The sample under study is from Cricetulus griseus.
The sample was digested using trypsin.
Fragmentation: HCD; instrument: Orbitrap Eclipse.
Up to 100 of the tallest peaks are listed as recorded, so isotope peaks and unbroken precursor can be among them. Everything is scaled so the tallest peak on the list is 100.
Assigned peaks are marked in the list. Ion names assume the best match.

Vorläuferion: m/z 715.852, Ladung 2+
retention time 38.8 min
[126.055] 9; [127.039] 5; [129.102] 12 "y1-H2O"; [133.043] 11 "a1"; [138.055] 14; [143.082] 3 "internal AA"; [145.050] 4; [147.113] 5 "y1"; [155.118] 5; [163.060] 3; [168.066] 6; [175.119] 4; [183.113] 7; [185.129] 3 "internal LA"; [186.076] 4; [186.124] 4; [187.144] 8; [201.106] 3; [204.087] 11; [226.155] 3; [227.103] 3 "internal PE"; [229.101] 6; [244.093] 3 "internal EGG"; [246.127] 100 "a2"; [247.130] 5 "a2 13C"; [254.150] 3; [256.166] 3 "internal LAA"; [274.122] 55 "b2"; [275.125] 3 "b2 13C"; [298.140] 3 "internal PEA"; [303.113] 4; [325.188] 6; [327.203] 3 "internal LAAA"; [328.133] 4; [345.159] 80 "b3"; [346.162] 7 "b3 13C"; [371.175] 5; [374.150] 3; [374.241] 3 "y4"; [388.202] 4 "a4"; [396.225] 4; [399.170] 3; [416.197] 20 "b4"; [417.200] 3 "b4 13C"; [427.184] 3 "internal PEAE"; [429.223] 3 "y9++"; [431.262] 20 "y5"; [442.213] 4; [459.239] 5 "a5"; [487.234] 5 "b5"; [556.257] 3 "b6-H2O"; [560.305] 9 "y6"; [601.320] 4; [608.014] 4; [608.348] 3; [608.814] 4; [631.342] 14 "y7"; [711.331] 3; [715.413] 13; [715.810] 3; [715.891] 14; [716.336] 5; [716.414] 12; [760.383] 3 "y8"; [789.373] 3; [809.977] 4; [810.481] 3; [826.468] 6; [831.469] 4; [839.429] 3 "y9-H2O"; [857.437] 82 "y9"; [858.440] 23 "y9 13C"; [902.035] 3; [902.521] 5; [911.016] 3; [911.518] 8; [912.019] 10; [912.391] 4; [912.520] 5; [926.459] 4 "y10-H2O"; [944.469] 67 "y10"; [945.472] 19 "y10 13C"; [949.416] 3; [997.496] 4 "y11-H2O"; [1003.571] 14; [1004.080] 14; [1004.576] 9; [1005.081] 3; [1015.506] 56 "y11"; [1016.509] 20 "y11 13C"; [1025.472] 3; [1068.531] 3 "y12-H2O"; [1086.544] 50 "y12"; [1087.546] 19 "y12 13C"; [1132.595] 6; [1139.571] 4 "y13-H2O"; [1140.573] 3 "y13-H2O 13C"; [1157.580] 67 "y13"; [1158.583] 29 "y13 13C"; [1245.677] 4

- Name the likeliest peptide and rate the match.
  C(cam)LAAASPEAEGGGLK, 99%

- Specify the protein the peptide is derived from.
  RNA-binding protein 28 (Rbm28, A0A3L7IIC6), residues 413 to 427; number of other genes with the same peptide: 1.

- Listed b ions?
  b2, b3, b4 and b5.

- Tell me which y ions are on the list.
  y1, y4, y5, y6, y7, y8, y9, y10, y11, y12 and y13.

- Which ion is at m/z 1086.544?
  The peak at m/z 1086.544 belongs to y12, i.e. the last 12 residues (AASPEAEGGGLK), charge 1+.